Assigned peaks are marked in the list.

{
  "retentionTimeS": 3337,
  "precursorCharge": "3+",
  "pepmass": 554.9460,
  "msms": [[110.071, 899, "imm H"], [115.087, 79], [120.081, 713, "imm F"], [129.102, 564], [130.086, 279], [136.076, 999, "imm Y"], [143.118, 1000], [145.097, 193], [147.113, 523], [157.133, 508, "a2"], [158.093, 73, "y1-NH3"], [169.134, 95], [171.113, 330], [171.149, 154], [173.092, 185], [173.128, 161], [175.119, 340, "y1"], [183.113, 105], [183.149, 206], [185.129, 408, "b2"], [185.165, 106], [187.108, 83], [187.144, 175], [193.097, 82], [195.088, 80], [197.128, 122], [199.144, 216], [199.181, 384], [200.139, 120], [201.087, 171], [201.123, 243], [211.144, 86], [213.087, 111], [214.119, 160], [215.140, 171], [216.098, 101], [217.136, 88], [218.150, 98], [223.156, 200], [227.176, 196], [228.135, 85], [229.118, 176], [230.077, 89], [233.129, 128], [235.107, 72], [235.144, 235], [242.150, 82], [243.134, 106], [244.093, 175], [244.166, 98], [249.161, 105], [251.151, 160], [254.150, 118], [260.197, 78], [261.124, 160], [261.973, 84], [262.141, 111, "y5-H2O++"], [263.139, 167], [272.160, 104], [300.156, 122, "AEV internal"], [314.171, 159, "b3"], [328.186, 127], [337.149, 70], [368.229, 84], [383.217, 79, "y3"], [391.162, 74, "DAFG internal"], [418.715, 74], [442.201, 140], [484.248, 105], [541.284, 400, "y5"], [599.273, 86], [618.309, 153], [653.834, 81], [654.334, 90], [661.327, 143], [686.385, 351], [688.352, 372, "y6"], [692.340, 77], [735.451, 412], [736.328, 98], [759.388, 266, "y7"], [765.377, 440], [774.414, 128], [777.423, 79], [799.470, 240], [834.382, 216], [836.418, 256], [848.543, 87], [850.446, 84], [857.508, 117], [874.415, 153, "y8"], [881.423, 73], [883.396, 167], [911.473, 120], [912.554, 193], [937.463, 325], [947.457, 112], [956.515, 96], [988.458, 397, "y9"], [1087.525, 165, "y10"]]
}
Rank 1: LAEVYVNDAFGTAHR
How sure: 99%
Not ruled out: none
Chemical formula: C74H111N21O23 | Calculated monoisotopic mass: 1661.8162 Da | Explained intensity: 31% | Bonds covered: 10 of 14 | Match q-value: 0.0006 | Order not fixed by the main ion series: L1-A2, V4-Y5, G11-T12, A13-H14

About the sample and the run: Peptides were produced with trypsin as the protease. The instrument in this experiment was Orbitrap Exploris 480; ions were fragmented by HCD.